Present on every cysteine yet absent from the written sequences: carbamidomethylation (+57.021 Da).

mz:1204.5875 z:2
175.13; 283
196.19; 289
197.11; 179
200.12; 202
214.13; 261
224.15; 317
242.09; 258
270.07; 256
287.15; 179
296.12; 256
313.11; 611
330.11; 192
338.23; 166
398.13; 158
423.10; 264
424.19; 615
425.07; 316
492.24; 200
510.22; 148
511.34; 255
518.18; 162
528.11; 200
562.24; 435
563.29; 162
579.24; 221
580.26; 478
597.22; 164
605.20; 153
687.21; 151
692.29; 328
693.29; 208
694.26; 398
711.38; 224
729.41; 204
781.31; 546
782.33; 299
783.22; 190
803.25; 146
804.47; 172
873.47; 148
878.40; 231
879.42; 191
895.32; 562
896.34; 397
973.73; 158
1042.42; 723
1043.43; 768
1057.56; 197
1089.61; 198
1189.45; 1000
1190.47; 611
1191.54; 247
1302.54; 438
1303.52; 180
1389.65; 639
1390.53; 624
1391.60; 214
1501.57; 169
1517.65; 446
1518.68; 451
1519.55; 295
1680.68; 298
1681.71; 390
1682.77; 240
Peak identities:
ion	m/z
y1	175.13
a2	214.13
b2-H2O	224.15
b2	242.09
b3-NH3	296.12
b3	313.11
y2	338.23
b4-H2O	423.10
b4-NH3	424.19
b5-H2O	510.22
b5-NH3	511.34
b5	528.11
y4-H2O	562.24
y4-H2O+i	563.29
y4	580.26
b6-H2O	597.22
y5	694.26
b7-NH3	711.38
y6	781.31
y6+i	782.33
b8-H2O	873.47
y7-NH3	878.40
y7	895.32
y7+i	896.34
y8	1042.42
y9	1189.45
y9+i	1190.47
y10	1302.54
y10+i	1303.52
y11	1389.65
y11+i	1390.53
y12	1517.65
y12+i	1518.68
y13	1680.68
Assignment: QIAQSSLYQSLFFNSNNQYR 0.99
Modified residues: none
Chemical formula: C107H158N30O34
Theoretical neutral mass: 2407.1557 Da
Backbone bonds with an ion: 15 of 19
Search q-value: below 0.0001
Source protein: Phycobilisome linker polypeptide (Tery_0999, Q117E7)
Residues: 88-107
Taxon: Trichodesmium erythraeum
Order not fixed by the main ion series: Q1-I2, Q4-S5, S6-L7, N17-Q18

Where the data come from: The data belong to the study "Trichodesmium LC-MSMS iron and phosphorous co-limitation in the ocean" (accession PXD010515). Source organism: Trichodesmium erythraeum IMS101. Experimental condition: strain: IMS101. The protease here was trypsin. The peptides were measured on Orbitrap Fusion. Low-resolution MS/MS; allow 0.5 m/z on fragment masses.